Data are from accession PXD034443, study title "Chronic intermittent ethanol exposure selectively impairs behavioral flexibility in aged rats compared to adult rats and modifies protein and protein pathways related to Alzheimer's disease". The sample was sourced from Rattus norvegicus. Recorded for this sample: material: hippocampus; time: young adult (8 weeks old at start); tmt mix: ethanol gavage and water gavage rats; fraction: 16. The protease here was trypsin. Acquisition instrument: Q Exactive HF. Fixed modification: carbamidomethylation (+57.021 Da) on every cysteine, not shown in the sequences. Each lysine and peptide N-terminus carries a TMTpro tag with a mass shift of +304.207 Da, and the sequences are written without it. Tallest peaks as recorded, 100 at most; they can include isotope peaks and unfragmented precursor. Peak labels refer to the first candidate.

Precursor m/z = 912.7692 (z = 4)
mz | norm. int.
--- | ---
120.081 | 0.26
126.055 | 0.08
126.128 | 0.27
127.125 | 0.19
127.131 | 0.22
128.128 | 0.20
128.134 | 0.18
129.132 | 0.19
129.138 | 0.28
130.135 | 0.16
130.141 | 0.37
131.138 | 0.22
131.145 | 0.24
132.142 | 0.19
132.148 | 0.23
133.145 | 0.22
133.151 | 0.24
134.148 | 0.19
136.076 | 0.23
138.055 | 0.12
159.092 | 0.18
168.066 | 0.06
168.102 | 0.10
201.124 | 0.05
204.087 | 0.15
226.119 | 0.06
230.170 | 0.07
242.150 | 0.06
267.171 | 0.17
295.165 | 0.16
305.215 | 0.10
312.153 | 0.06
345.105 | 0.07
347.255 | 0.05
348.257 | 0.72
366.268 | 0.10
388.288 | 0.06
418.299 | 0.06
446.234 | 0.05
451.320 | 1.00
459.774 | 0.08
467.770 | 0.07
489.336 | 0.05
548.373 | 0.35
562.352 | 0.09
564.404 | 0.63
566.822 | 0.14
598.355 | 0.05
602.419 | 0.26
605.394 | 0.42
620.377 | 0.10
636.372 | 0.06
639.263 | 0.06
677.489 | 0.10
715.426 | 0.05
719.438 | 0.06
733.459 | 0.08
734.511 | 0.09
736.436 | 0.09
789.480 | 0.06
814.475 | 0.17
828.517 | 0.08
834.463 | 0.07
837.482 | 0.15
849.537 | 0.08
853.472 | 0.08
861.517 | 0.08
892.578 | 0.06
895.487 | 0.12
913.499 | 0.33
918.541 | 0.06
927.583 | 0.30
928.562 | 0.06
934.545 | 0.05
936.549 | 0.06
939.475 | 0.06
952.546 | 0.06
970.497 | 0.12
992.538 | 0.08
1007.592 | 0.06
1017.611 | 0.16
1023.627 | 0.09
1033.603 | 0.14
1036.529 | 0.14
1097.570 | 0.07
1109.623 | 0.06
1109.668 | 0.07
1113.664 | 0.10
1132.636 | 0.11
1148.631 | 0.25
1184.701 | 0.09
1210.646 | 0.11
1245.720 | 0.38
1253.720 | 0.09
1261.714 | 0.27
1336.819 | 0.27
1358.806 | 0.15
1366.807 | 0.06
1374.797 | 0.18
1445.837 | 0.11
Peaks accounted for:
451.320 → y1 +K
564.404 → y2 +L
677.489 → y3 +L
892.578 → y5 +SQ
1336.819 → y9
1132.636 → y19²⁺
418.299 → b1 +L
489.336 → b2 +A
602.419 → b3 +I
828.517 → b5 +PE
927.583 → b6 +V
1113.664 → b7 +W
1184.701 → b8 +A
1253.720 → b9-H2O
1366.807 → b10-H2O
120.081 → immonium F
159.092 → immonium W
305.215 → tag ion
126.128 → tag reporter
127.125 → tag reporter
127.131 → tag reporter
128.128 → tag reporter
128.134 → tag reporter
129.132 → tag reporter
129.138 → tag reporter
130.135 → tag reporter
130.141 → tag reporter
131.138 → tag reporter
131.145 → tag reporter
132.142 → tag reporter
132.148 → tag reporter
133.145 → tag reporter
133.151 → tag reporter
134.148 → tag reporter
First choice: LAIPEVWASLAEAEGQATAVPLSFSQLLK
Match probability: 99%
Modifications: only the fixed ones
Explained intensity: 47%
Bond coverage: 13 of 28
Measured neutral mass: 3647.048 Da
Stretches of unproven order: P4-E5, S9-L10, A11-V20, P21-F24, S25-Q26